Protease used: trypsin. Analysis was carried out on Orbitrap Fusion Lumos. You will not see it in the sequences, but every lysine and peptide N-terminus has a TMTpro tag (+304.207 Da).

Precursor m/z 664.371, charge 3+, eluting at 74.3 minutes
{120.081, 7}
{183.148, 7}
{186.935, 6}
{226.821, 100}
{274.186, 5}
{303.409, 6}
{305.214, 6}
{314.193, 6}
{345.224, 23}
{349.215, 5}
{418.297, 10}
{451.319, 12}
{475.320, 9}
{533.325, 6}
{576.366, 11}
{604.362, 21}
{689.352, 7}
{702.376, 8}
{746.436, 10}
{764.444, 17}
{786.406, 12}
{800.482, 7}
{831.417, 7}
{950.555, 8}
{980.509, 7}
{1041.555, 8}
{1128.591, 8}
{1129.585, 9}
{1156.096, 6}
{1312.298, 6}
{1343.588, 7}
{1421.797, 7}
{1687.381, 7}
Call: LGTSTVSPIELEN(deam)AVR [0.98]
Monoisotopic mass: 1990.0907 Da
Bond coverage: 10 of 15
Neutral mass: 1990.091 Da
Peak labels:
y3+: 345.224
b5+: 764.444
b3+: 576.366
b5-H2O+: 746.436
b1+: 418.297
y10+ 13C: 1129.585
b2+: 475.320
y9+: 1041.555
b7+: 950.555
y6+: 702.376
y10+: 1128.591
y7+: 831.417
intact tag: 305.214
y2+: 274.186